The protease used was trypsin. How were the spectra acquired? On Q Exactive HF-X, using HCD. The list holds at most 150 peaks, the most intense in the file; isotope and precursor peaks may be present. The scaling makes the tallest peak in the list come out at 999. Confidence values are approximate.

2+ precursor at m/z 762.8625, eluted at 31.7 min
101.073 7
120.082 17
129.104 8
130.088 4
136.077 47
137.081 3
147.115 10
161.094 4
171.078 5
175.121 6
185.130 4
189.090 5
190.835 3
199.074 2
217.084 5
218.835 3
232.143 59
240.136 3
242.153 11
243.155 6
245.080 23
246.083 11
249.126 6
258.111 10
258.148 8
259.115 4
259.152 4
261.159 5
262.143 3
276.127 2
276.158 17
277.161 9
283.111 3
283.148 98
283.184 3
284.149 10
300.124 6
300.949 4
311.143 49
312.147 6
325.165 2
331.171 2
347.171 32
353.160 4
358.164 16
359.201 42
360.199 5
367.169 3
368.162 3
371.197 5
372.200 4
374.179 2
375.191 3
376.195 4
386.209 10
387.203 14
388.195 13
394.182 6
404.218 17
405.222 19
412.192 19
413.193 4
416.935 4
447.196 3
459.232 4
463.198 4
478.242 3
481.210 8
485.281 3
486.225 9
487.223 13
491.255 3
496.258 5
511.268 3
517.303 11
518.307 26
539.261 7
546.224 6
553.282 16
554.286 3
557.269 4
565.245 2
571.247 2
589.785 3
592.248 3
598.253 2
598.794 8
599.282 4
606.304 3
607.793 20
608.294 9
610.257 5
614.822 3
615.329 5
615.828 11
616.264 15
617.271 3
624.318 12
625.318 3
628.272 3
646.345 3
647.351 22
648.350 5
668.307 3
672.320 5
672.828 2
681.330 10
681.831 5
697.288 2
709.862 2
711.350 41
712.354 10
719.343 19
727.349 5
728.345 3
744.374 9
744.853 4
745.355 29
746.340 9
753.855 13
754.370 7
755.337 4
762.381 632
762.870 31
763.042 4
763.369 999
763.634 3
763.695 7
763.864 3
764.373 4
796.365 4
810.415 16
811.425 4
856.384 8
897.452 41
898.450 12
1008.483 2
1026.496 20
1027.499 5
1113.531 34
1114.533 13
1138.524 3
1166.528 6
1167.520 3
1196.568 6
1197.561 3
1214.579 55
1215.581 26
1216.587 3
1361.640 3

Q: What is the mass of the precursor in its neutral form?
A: It comes to 1523.710 Da, via (m/z − 1.00728) × 2.

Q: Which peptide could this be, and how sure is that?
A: YFTSESVSAGHPDK
Confidence in the match: very strong

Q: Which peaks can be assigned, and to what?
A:
120.082	immonium F
129.104	y1-H2O
130.088	y1-NH3
136.077	immonium Y
137.081	immonium Y+i
147.115	y1
161.094	int TS-CO
171.078	int TS-H2O
189.090	int TS
199.074	int SE-H2O
217.084	int SE
240.136	int VSA-H2O
249.126	int FT
258.148	int VSA
262.143	y2
283.148	a2
284.149	a2+i
311.143	b2
312.147	b2+i
347.171	y7-H2O(2+)
353.160	int SAGH
359.201	y3
394.182	b3-H2O
412.192	b3
413.193	b3+i
478.242	y4-H2O
481.210	b4-H2O
496.258	y4
553.282	y5
554.286	y5+i
557.269	y11(2+)
598.794	y12-H2O(2+)
599.282	y12-NH3(2+)
606.304	y6-H2O
607.793	y12(2+)
608.294	y12(2+)+i
610.257	b5-H2O
624.318	y6
625.318	y6+i
628.272	b5
672.320	y13-H2O(2+)
681.330	y13(2+)
681.831	y13(2+)+i
697.288	b6-H2O
711.350	y7
712.354	y7+i
753.855	prec-H2O(2+)
796.365	b7-H2O
810.415	y8
811.425	y8+i
897.452	y9
898.450	y9+i
1008.483	y10-H2O
1026.496	y10
1027.499	y10+i
1113.531	y11
1114.533	y11+i
1138.524	a11
1166.528	b11
1196.568	y12-H2O
1214.579	y12
1215.581	y12+i
1216.587	y12+2i
1361.640	y13